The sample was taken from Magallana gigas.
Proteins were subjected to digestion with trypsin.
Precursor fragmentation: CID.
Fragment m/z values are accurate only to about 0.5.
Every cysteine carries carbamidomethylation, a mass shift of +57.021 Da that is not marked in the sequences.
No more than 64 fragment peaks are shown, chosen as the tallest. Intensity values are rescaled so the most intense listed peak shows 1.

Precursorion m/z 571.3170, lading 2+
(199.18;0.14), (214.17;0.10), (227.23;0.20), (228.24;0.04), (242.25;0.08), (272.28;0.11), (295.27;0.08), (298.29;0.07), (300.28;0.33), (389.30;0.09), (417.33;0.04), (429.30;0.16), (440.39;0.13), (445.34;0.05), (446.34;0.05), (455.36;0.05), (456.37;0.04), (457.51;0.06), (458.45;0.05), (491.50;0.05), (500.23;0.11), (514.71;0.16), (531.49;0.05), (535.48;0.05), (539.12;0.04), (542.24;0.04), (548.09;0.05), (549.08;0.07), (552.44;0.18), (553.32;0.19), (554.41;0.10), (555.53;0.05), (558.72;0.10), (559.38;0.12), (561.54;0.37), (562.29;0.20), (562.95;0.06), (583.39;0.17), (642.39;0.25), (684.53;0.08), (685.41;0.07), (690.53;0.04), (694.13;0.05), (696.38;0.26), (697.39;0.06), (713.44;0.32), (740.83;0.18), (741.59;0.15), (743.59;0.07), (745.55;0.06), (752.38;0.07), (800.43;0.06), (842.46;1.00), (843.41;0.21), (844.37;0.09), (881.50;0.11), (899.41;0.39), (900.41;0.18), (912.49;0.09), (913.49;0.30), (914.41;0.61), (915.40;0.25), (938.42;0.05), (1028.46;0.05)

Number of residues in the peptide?
10 residues in total.

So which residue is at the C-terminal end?
Lysine, K.

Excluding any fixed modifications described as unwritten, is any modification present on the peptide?
The answer is no.

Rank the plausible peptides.
IWEAPEVIGK - 0.95

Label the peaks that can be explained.
642.39 y6, 713.44 y7, 842.46 y8, 1028.46 y9, 514.71 y9++, 300.28 b2, 429.30 b3, 500.23 b4, 938.42 b8, 696.38 y7-NH3, 272.28 a2, 697.39 y7-NH3 isotope, 843.41 y8 isotope

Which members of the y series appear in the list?
y6, y7, y8 and y9.